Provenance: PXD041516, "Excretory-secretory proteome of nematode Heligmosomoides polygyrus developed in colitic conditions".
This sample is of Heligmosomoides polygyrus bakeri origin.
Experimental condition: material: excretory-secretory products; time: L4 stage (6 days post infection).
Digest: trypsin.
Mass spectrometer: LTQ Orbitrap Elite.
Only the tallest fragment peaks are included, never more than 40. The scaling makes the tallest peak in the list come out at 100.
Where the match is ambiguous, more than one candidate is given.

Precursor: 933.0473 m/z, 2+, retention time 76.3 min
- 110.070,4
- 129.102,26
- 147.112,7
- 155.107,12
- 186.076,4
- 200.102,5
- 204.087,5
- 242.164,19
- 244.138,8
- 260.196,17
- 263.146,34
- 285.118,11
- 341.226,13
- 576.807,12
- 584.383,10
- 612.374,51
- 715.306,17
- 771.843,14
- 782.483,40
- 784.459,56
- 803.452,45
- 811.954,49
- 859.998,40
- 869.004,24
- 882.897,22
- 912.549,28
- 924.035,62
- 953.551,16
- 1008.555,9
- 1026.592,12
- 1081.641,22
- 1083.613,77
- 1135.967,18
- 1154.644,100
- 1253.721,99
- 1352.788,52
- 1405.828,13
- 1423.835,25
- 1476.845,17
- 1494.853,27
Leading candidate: KIQ[Deamidated]AAVVAGNKPNLAELK (prob. 90%)
PTMs: deamidation on Q3; Molecular formula: C83H145N23O25; Explained intensity: 77%; Bond coverage: 14 of 17; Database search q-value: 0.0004; From protein: Fatty-acid and retinol-binding protein 1 (HPBE_LOCUS23575, A0A183GLK6); Location: 115-132
Fragment matches: y1 (147.112) | y2 (260.196) | y7 (784.459) | y8 (912.549) | y9 (1026.592) | y10 (1083.613) | y11 (1154.644) | y12 (1253.721) | y13 (1352.788) | y14 (1423.835) | y15 (1494.853) | y17++ (869.004) | b6 (612.374) | b8 (782.483) | b10 (953.551) | b11 (1081.641) | b14 (1405.828) | b15 (1476.845) | b16++ (803.452) | b17++ (859.998) | y1-H2O (129.102) | precursor-H2O++ (924.035)